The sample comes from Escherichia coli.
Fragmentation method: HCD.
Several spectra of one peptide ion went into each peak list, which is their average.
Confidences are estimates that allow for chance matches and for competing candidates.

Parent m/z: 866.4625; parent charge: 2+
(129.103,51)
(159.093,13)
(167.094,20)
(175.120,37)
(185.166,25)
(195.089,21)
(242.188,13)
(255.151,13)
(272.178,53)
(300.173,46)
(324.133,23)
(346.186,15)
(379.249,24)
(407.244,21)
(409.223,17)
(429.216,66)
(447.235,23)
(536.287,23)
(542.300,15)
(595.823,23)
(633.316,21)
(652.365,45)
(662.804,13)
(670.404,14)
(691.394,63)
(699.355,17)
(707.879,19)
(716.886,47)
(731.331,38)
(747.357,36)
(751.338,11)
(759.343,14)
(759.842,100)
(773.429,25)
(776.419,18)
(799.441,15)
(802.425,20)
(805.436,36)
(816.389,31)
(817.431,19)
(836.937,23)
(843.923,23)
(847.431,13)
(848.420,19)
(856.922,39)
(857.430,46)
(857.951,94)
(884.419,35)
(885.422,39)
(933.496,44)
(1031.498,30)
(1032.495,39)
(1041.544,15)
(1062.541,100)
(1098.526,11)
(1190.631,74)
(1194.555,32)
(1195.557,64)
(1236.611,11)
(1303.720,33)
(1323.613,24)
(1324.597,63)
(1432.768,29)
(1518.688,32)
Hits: {"WLELKEQNPGKYAR": "almost certain, 99%"}
PTMs: none
Elemental formula: C79H122N22O22
Calculated mass: 1730.9104 Da
Bond coverage: 10 of 13
Order taken from the database: P9-K11, Y12-A13
Assignments:
1062.541  y9+
857.951  precursor-NH3++
1190.631  y10+
429.216  b3+
691.394  y6+
272.178  a2+
716.886  y12++
300.173  b2+
652.365  y11++
933.496  y8+
175.120  y1+
805.436  y7+
1303.720  y11+
1432.768  y12+
773.429  y13++
595.823  y10++
707.879  y12-H2O++
409.223  y3+
799.441  b6+
1041.544  b8+
542.300  b4+
670.404  b5+
159.093  imm. W
242.188  internal LK